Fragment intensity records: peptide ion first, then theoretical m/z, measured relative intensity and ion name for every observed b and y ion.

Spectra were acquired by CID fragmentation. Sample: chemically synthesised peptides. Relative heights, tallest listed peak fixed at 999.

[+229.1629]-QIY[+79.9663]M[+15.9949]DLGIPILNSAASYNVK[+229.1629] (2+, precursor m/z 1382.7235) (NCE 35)
peak 471.313 30 <b2>
peak 475.344 20 <y2>
peak 589.387 50 <y3>
peak 704.904 30 <y11^2>
peak 714.343 40 <b3>
peak 752.450 50 <y4>
peak 753.430 10 <y12^2>
peak 839.482 90 <y5>
peak 861.378 20 <b4>
peak 910.520 100 <y6>
peak 976.405 200 <b5>
peak 981.557 60 <y7>
peak 1026.056 50 <y17^2>
peak 1068.589 120 <y8>
peak 1089.489 100 <b6>
peak 1146.510 100 <b7>
peak 1147.571 50 <y18^2>
peak 1182.632 150 <y9>
peak 1259.594 699 <b8>
peak 1295.716 210 <y10>
peak 1356.647 30 <b9>
peak 1408.800 10 <y11>
peak 1469.731 60 <b10>
peak 1505.853 999 <y12>
peak 1582.815 60 <b11>
peak 1618.937 60 <y13>
peak 1675.958 110 <y14>
peak 1696.858 40 <b12>
peak 1789.042 170 <y15>
peak 1854.927 10 <b14>
peak 1904.069 20 <y16>
peak 1925.964 40 <b15>

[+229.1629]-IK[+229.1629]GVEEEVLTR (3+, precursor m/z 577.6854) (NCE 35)
peak 175.119 64 <y1>
peak 276.167 32 <y2>
peak 343.254 81 <b1>
peak 350.760 97 <b2^2>
peak 379.270 145 <b3^2>
peak 389.251 48 <y3>
peak 428.805 226 <b4^2>
peak 488.319 370 <y4>
peak 493.326 467 <b5^2>
peak 557.847 370 <b6^2>
peak 617.362 161 <y5>
peak 622.369 999 <b7^2>
peak 671.903 725 <b8^2>
peak 694.901 290 <y10^2>
peak 700.512 32 <b2>
peak 728.445 370 <b9^2>
peak 746.404 177 <y6>
peak 757.534 64 <b3>
peak 778.969 226 <b10^2>
peak 875.447 161 <y7>
peak 974.515 32 <y8>
peak 1031.537 81 <y9>

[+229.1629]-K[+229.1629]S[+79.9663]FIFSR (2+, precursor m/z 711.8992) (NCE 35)
peak 262.151 120 <y2>
peak 409.219 509 <y3>
peak 507.793 50 <b4^2>
peak 522.303 240 <y4>
peak 581.327 140 <b5^2>
peak 587.428 360 <b1>
peak 624.843 60 <b6^2>
peak 669.372 999 <y5>
peak 754.426 20 <b2>
peak 836.370 160 <y6>
peak 901.495 20 <b3>
peak 1014.579 480 <b4>
peak 1161.647 200 <b5>
peak 1248.679 40 <b6>

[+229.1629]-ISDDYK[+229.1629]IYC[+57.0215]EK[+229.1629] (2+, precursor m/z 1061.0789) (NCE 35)
peak 343.254 50 <b1>
peak 376.276 130 <y1>
peak 430.286 50 <b2>
peak 505.318 40 <y2>
peak 545.313 330 <b3>
peak 647.376 20 <b7^2>
peak 649.881 30 <y6^2>
peak 660.340 529 <b4>
peak 665.349 130 <y3>
peak 731.412 999 <y7^2>
peak 788.926 809 <y8^2>
peak 808.923 20 <b9^2>
peak 823.404 60 <b5>
peak 828.412 330 <y4>
peak 846.439 40 <y9^2>
peak 873.445 140 <b10^2>
peak 889.955 240 <y10^2>
peak 941.496 190 <y5>
peak 1180.661 140 <b6>
peak 1293.745 210 <b7>
peak 1298.754 80 <y6>
peak 1456.809 120 <b8>
peak 1461.818 519 <y7>
peak 1576.844 320 <y8>
peak 1616.839 40 <b9>
peak 1691.871 40 <y9>
peak 1745.882 120 <b10>
peak 1778.904 140 <y10>

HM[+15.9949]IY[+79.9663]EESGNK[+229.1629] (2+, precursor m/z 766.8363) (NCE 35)
peak 285.102 230 <b2>
peak 376.276 649 <y1>
peak 385.633 70 <b5^2>
peak 398.186 200 <b3>
peak 446.732 170 <y6^2>
peak 450.154 90 <b6^2>
peak 490.319 300 <y2>
peak 493.670 90 <b7^2>
peak 522.181 20 <b8^2>
peak 547.340 739 <y3>
peak 568.247 70 <y7^2>
peak 579.202 230 <b9^2>
peak 624.789 90 <y8^2>
peak 634.372 999 <y4>
peak 641.215 579 <b4>
peak 698.307 949 <y9^2>
peak 892.457 410 <y6>
peak 899.300 350 <b6>
peak 986.333 190 <b7>
peak 1043.354 150 <b8>
peak 1135.487 649 <y7>
peak 1157.397 130 <b9>
peak 1248.571 909 <y8>
peak 1395.606 50 <y9>